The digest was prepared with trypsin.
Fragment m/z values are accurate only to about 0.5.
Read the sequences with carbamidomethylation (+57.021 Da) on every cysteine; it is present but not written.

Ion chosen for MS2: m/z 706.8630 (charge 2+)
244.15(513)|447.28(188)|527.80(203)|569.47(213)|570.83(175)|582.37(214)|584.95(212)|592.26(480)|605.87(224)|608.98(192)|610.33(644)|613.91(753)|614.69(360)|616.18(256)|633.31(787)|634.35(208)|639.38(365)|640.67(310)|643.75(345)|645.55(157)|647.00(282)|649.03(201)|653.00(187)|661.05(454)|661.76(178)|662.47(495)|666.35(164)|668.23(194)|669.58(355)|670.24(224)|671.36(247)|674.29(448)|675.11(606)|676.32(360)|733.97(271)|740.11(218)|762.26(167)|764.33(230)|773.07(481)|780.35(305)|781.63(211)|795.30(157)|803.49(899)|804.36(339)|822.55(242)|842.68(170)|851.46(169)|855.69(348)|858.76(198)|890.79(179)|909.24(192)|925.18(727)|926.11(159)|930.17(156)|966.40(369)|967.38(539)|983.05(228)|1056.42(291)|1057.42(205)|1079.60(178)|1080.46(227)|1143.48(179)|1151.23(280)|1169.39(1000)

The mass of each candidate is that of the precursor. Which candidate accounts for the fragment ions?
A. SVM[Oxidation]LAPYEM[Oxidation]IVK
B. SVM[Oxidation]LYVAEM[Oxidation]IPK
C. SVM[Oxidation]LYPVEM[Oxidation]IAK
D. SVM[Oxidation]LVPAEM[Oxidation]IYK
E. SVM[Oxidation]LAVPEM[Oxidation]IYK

Best fit: B
b and y ions matched in the spectrum: 4 for A, 12 for B, 6 for C, 5 for D and 4 for E.

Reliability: 99%
Assignments: y2 244.15; b4 447.28; b5-H2O 592.26; b5 610.33; y10(2+) 613.91; y5 633.31; y5+i 634.35; b7-H2O 762.26; b7 780.35; y7 803.49; y7+i 804.36; y8 966.40; b9 1056.42; b9+i 1057.42; y9 1079.60; b10 1169.39